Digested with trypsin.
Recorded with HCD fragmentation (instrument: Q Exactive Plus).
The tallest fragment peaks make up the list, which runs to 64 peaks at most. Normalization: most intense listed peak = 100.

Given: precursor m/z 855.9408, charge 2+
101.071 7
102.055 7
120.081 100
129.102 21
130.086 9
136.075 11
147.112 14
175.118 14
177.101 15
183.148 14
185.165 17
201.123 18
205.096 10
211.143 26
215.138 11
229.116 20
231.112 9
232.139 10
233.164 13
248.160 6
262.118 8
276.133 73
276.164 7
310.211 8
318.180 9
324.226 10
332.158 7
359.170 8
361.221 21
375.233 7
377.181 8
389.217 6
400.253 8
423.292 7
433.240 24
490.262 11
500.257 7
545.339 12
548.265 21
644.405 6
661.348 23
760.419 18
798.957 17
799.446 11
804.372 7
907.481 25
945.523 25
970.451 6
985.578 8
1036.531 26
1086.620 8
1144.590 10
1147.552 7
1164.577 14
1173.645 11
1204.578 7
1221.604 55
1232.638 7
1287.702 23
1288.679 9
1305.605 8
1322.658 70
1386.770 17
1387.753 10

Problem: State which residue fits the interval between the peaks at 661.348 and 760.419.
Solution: Observed 99.071, residue mass 99.068, matched to valine (V).

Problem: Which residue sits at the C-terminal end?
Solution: K, that is, lysine.

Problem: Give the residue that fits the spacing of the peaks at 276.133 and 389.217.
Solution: Here the gap is 113.084, a match for leucine or isoleucine (L/I) with its residue mass of 113.084.

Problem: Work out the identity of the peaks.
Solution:
mz,ion
147.112,y1
248.160,y2
433.240,y5
548.265,y6
661.348,y7
760.419,y8
907.481,y9
1036.531,y10
1164.577,y11
1221.604,y12
1322.658,y13
276.133,b3
389.217,b4
490.262,b5
129.102,y1-H2O
130.086,y1-NH3
1147.552,y11-NH3
1204.578,y12-NH3
101.071,a2
361.221,a4
177.101,GF-CO internal
201.123,ID-CO internal
205.096,GF internal
215.138,IT internal
229.116,ID internal
318.180,GFI internal
102.055,imm(E)
120.081,imm(F)

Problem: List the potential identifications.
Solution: {"AGFITGQEFVIDGGATK": "99%"}
Probably co-isolated: IPIVNSTNQVVGIVTR, charge 2, m/z 855.50; its peaks: y1 175.118, b2 211.143, y2 276.164, b3 324.226, y3 375.233, b4 423.292, y5 545.339, y6 644.405, y9 985.578, y10 1086.620, y12 1287.702, y13 1386.770